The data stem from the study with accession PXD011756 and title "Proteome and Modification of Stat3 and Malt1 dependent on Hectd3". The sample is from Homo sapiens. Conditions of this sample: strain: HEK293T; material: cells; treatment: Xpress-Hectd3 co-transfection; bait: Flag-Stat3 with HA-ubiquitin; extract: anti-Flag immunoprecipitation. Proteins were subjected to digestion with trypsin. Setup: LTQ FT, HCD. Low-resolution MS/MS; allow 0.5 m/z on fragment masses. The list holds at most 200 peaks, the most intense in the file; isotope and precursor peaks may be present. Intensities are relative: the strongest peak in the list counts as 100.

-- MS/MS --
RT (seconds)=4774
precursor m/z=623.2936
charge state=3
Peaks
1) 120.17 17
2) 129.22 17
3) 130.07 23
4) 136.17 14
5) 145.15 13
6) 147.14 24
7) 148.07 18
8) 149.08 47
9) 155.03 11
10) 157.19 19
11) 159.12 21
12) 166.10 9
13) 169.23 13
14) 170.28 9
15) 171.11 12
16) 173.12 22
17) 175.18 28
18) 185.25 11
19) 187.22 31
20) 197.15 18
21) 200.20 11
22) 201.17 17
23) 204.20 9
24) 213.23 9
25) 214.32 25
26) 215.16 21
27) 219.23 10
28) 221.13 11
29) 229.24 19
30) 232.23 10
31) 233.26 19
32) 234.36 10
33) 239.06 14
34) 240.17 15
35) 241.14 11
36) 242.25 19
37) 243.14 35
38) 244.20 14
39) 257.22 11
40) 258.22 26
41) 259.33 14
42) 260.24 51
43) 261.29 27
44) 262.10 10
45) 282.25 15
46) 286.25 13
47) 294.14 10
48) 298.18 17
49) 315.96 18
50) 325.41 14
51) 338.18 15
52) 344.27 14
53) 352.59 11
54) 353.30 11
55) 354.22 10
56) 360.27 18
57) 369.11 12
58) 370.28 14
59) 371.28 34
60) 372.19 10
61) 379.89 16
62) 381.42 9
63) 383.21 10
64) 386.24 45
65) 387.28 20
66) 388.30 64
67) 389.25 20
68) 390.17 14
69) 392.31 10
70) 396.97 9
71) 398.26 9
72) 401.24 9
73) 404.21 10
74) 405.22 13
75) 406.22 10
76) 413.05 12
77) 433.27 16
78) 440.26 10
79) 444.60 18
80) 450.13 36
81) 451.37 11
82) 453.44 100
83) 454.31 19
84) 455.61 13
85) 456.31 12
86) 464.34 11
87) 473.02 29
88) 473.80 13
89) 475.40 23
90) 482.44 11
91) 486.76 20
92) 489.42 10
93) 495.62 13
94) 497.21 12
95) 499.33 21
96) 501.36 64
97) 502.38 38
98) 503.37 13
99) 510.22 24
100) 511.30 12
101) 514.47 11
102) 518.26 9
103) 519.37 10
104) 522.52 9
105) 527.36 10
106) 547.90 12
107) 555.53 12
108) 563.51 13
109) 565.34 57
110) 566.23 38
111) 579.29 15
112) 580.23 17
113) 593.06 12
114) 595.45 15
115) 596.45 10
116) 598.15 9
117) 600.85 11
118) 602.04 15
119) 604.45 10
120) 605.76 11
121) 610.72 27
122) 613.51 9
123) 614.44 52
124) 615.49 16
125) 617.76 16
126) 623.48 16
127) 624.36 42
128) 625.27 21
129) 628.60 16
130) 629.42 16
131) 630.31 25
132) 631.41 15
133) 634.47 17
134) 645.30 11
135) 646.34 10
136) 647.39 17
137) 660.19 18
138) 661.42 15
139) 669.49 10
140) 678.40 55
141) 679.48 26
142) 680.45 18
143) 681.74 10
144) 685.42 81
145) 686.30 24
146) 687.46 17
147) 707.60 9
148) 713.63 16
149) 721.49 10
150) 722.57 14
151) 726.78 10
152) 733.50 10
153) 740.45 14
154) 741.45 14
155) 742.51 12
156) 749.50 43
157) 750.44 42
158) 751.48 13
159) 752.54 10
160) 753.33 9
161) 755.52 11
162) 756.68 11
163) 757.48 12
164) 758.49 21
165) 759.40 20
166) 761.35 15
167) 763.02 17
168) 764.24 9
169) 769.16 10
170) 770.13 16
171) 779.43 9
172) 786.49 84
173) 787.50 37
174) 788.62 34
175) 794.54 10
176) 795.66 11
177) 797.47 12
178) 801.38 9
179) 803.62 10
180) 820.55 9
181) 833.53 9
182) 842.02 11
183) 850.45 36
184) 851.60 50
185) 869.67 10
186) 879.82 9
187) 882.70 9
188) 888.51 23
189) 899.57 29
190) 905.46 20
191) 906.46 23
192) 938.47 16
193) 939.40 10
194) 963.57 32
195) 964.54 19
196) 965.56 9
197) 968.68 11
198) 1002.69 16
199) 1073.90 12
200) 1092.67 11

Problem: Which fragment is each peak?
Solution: 175.18 y1, 565.34 y4, 678.40 y5, 749.50 y6, 850.45 y7, 963.57 y8, 482.44 y8++, 260.24 b2, 388.30 b3, 501.36 b4, 630.31 b5, 758.49 b6, 905.46 b7, 453.44 b7++, 243.14 b2-NH3, 370.28 b3-H2O, 232.23 a2, 360.27 a3, 389.25 b3 M+1, 679.48 y5 M+1, 964.54 y8 M+1

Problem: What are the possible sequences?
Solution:
1. MQQLEQM[+15.9949]LTALDQM[+15.9949]R - 99%

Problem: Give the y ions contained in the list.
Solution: y1, y4, y5, y6, y7 and y8.